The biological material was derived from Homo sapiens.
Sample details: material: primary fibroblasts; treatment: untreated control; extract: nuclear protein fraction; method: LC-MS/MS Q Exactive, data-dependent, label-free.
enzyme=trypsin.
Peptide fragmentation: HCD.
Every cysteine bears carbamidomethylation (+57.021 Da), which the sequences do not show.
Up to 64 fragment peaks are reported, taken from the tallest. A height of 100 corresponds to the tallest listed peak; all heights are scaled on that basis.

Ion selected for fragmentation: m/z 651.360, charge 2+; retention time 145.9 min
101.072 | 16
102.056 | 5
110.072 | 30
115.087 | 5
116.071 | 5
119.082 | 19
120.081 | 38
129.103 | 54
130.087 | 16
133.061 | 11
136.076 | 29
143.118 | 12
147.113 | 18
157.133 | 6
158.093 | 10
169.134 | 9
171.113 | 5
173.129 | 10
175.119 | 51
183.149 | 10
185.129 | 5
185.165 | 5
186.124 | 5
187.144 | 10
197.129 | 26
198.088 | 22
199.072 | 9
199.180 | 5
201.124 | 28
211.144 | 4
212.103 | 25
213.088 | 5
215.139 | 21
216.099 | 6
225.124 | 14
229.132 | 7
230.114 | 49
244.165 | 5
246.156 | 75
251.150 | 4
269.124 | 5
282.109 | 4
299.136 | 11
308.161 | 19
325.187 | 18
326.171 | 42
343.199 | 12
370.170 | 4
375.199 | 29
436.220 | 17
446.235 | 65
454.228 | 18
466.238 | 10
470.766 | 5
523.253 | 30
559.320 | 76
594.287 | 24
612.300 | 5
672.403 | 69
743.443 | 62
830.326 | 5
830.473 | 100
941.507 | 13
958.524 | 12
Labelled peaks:
y1 +R 175.119
y2 +A 246.156
y3 +E 375.199
y4 +A 446.235
y5 +L 559.320
y6 +L 672.403
y7 +A 743.443
y8 +S 830.473
y9 +Q 958.524
b3 +QIT 343.199
y1-NH3 158.093
y2-NH3 229.132
y9-NH3 941.507
y9-H2O++ 470.766
b2-NH3 225.124
b3-H2O 325.187
b3-NH3 326.171
b4-NH3 454.228
b6-NH3 612.300
a1 101.072
int(AL-CO) 157.133
int(AL) 185.129
int(IT-CO) 187.144
int(IT-H2O) 197.129
int(QS-H2O) 198.088
int(TQ-H2O) 212.103
int(IT) 215.139
int(QS) 216.099
int(TQ) 230.114
imm E 102.056
Candidate sequences:
1) QITQSALLAEAR at M+1 (75%)
2) Q[Deamidated]ITQSALLAEAR (15%)
A deamidated peptide is hard to tell from a heavier isotope of the unmodified one.